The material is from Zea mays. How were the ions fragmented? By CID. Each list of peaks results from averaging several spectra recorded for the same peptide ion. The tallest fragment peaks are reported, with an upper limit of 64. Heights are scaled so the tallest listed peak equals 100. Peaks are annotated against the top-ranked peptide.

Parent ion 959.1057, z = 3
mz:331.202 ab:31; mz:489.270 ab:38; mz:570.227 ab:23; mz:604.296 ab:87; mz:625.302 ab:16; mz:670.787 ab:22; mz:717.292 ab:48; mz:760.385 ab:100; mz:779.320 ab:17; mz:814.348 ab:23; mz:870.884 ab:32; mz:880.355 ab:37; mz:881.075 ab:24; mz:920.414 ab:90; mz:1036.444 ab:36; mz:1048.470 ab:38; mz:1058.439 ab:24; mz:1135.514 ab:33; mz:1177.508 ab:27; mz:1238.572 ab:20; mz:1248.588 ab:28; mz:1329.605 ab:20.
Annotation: 331.202 is y3 +GVR, 489.270 is y5 +GT, 604.296 is y6 +D, 760.385 is y8 +GV, 920.414 is y9 +C(cam), 1048.470 is y10 +Q, 1177.508 is y11 +E, 670.787 is y12^2 +Y, 814.348 is y15^2 +ASE, 870.884 is y16^2 +I, 1329.605 is y25^2, 570.227 is b6, 717.292 is b7 +F, 880.355 is b8 +Y, 1036.444 is b10 +GV, 1135.514 is b11 +V, 1248.588 is b12 +I
Peptide matches:
  GC(cam)PSPAFYGVVIASEYEQC(cam)GVDGTGVR - 99%
Modified residues: carbamidomethylation on C2 and carbamidomethylation on C19
Monoisotopic mass: 2874.2953 Da